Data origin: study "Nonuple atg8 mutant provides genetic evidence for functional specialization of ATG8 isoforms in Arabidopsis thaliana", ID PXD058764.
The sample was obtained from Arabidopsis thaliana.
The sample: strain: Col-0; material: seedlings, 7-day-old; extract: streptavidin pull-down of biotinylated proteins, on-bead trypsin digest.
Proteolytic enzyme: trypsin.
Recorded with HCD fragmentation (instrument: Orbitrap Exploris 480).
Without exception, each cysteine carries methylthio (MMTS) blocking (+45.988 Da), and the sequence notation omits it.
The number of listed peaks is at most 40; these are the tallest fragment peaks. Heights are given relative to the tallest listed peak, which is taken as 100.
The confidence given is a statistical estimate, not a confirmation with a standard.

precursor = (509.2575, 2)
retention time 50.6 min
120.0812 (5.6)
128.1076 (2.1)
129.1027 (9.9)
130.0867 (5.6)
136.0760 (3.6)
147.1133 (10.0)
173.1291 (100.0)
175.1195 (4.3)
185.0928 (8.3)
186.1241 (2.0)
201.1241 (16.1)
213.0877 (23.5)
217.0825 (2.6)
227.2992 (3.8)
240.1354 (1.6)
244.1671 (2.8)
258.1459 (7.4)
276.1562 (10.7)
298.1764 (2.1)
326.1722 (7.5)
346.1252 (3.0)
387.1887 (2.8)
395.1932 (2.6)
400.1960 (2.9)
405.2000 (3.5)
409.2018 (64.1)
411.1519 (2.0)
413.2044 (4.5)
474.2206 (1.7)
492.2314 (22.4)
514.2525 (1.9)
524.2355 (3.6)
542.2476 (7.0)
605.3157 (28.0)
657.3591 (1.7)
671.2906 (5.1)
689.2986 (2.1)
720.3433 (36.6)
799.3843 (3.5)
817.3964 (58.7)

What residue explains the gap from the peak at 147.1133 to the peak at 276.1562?
A residue mass of 129.0426, that of glutamate (E), matches the observed gap of 129.0429.

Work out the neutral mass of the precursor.
Subtract 1.00728 from the m/z and multiply the result by 2: 1016.500 Da.

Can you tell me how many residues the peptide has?
The peptide is 9 residues long.

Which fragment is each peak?
147.1133 = y1 +K, 276.1562 = y2 +E, 405.2000 = y3 +E, 492.2314 = y4 +S, 605.3157 = y5 +I, 720.3433 = y6 +D, 817.3964 = y7 +P, 409.2018 = y7^2+, 201.1241 = b2 +SL, 298.1764 = b3 +P, 413.2044 = b4 +D, 129.1027 = y1-H2O, 130.0867 = y1-NH3, 258.1459 = y2-H2O, 387.1887 = y3-H2O, 474.2206 = y4-H2O, 799.3843 = y7-H2O, 400.1960 = y7-H2O^2+, 395.1932 = b4-H2O, 173.1291 = a2, 185.0928 = internal-PD-CO, 213.0877 = internal-PD, 217.0825 = internal-SE, 326.1722 = internal-LPD, 346.1252 = internal-SEE, 542.2476 = internal-PDISE, 671.2906 = internal-PDISEE

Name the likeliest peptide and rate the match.
SLPDISEEK (confident)

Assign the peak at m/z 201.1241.
Peak at m/z 201.1241, assigned b2: the first 2 residues (SL), charge 1+.